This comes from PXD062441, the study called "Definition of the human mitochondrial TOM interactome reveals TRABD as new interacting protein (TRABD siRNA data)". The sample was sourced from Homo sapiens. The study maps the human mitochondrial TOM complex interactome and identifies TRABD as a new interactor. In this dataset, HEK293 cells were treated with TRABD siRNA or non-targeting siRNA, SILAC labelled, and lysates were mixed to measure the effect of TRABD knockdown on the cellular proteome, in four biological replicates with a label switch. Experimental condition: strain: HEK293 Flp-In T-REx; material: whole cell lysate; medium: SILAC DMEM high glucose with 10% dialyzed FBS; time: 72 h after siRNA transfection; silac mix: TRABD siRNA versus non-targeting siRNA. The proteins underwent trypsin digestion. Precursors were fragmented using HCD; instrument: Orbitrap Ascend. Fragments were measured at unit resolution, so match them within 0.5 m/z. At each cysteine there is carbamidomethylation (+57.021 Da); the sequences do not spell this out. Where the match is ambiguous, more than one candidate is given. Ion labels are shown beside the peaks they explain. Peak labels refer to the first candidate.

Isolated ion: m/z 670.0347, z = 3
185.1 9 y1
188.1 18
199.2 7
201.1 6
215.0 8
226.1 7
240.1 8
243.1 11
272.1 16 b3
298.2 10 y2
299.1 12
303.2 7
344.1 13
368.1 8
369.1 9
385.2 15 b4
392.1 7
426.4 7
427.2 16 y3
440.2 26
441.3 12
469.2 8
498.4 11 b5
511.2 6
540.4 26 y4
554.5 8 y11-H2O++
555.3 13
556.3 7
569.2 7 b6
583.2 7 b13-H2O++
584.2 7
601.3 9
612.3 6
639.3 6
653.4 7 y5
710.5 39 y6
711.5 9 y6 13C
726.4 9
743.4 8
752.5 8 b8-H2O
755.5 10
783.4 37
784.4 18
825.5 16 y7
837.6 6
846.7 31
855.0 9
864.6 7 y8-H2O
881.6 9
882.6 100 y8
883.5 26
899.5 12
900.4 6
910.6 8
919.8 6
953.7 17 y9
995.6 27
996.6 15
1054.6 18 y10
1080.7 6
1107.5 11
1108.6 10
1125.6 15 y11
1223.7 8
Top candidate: AAELIANSLATAGDGLIELR[Label:13C(6)15N(4)] (99%)
Modified residues: a heavy SILAC label on R20 | Chemical formula: C80[13C]6H148N20[15N]4O30 | Mass error: -2.6 ppm | Matched intensity: 42% | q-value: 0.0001 | Protein: Prohibitin 1 (PHB1, P35232) | Location: 220-239 | Measured neutral mass: 2007.082 Da | Stretches of unproven order: A1-E3, N7-L9